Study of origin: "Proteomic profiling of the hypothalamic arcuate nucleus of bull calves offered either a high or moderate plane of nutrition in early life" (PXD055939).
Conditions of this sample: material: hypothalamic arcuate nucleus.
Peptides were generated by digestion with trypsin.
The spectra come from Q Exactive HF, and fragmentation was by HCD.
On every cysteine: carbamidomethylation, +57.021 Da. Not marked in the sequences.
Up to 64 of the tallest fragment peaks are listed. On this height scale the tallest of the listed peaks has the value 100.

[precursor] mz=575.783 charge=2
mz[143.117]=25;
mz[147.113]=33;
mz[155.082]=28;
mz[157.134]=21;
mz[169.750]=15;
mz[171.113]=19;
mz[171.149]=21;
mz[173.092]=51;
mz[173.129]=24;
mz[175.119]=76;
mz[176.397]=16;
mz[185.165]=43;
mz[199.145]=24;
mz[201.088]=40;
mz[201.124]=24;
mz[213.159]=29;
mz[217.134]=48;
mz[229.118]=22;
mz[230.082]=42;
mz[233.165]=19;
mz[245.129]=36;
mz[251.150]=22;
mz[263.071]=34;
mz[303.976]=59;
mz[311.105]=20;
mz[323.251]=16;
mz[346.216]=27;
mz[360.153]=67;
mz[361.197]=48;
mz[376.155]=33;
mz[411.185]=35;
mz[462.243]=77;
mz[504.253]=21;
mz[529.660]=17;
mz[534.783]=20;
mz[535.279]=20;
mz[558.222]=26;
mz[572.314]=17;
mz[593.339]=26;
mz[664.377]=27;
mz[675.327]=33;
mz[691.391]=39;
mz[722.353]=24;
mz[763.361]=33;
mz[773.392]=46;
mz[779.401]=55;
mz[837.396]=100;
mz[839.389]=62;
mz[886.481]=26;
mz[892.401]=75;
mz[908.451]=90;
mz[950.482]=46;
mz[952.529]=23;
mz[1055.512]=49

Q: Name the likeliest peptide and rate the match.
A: EALDM(ox)LTWR - very strong, 99%

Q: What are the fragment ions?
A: {"y6": 837.396, "y3": 462.243, "y1": 175.119, "a2": 173.092, "y2": 361.197, "y6-CH4SO": 773.392, "y7": 950.482, "b2": 201.088, "b4-H2O": 411.185, "int. LDM(ox)": 376.155, "y7-CH4SO": 886.481, "b5-H2O": 558.222, "y5": 722.353}